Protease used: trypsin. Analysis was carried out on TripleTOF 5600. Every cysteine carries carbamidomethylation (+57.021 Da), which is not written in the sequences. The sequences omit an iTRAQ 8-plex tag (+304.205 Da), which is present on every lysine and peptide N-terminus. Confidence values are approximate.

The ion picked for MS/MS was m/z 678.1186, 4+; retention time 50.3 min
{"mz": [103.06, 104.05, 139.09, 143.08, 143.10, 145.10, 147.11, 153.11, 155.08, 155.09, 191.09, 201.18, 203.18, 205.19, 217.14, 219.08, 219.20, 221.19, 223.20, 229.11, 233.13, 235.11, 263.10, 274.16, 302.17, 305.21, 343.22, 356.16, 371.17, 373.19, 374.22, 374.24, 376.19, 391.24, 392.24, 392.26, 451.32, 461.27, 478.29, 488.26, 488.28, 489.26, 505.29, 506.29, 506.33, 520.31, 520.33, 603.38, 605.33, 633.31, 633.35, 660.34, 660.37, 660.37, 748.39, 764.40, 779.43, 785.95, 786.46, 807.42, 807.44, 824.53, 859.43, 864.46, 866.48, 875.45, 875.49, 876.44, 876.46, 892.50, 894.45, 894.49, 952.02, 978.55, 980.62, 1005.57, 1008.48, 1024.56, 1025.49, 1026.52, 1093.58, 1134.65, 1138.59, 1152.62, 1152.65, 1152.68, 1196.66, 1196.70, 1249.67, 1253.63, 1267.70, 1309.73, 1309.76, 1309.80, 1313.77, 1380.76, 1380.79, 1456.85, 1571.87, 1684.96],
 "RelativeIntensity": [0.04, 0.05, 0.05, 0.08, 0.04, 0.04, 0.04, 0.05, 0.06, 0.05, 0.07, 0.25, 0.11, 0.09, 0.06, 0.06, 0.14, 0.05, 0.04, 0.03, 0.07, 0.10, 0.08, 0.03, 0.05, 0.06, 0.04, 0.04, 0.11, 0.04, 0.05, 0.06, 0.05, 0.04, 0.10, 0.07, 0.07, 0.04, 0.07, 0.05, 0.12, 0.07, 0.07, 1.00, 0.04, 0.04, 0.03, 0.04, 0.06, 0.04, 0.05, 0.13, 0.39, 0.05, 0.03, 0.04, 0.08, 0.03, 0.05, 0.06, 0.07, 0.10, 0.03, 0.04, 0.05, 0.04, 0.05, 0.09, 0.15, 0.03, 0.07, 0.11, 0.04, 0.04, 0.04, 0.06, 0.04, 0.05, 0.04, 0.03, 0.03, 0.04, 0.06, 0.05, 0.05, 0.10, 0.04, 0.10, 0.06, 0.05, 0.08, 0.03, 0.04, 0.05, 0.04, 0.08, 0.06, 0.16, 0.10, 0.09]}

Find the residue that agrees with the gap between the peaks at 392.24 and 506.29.
The peaks are 114.05 apart, matching asparagine (N) with residue mass 114.04.

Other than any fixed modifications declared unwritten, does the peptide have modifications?
The answer is no.

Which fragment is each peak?
451.32: y1 +K
824.53: y4 +PYI
980.62: y5 +R
1196.70: y7 +SE
1309.80: y8 +L
1456.85: y9 +F
1571.87: y10 +D
1684.96: y11 +L
952.02: y13^2+ +SM
392.24: b1 +S
506.29: b2 +N
660.37: b4 +PG
807.44: b5 +F
894.45: b6 +S
1025.49: b7 +M
1138.59: b8 +L
1253.63: b9 +D
1093.58: y16-H2O^2+
488.28: b2-H2O
489.26: b2-NH3
876.46: b6-H2O
1008.48: b7-NH3
478.29: a2
866.48: a6
191.09: internal-SM-CO
219.08: internal-SM
263.10: internal-DF
104.05: M immonium
305.21: cleaved tag

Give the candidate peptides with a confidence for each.
SNPGFSMLDFLSERPYIK
How sure: 99%
Next best: none in contention